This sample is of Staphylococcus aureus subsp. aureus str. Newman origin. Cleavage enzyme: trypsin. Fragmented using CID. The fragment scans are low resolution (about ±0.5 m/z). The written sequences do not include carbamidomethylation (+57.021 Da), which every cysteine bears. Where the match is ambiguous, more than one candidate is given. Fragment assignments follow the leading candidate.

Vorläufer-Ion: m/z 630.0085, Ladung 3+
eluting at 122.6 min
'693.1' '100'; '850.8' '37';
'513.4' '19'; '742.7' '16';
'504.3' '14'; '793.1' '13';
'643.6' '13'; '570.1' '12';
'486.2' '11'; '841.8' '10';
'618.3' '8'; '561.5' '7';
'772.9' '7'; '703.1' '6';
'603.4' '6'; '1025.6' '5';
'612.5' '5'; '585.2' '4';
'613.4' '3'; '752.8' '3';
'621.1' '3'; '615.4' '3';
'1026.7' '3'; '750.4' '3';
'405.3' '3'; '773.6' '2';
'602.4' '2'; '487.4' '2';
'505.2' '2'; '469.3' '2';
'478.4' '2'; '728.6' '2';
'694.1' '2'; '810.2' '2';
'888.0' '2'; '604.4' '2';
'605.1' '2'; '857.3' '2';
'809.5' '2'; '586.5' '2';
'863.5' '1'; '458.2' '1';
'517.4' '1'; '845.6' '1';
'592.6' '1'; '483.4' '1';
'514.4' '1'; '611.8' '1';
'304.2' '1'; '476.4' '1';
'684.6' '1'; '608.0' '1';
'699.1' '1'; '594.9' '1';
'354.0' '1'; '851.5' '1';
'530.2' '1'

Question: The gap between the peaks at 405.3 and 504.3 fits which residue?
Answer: The residue mass of valine (V) is 99.1, which matches the gap of 99.0.

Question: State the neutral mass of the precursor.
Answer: That works out to 1887.004 Da: (m/z − 1.00728) × 3.

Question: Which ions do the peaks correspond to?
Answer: 405.3 [b4] | 486.2 [b5-H2O] | 487.4 [b5-H2O isotope] | 504.3 [b5] | 505.2 [b5 isotope] | 513.4 [y9++] | 570.1 [y10++] | 603.4 [b6] | 604.4 [b6 isotope] | 615.4 [y5] | 643.6 [y11++] | 693.1 [y12++] | 742.7 [y13++] | 750.4 [b7] | 793.1 [y14++] | 841.8 [y15-H2O++] | 850.8 [y15++] | 1025.6 [y9] | 1026.7 [y9 isotope]

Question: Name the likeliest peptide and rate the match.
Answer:
1. GMDTVVFIPSIIHPSFK, 0.99

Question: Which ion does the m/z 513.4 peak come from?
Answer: That peak, m/z 513.4, is y9++: the last 9 residues (PSIIHPSFK), charge 2+.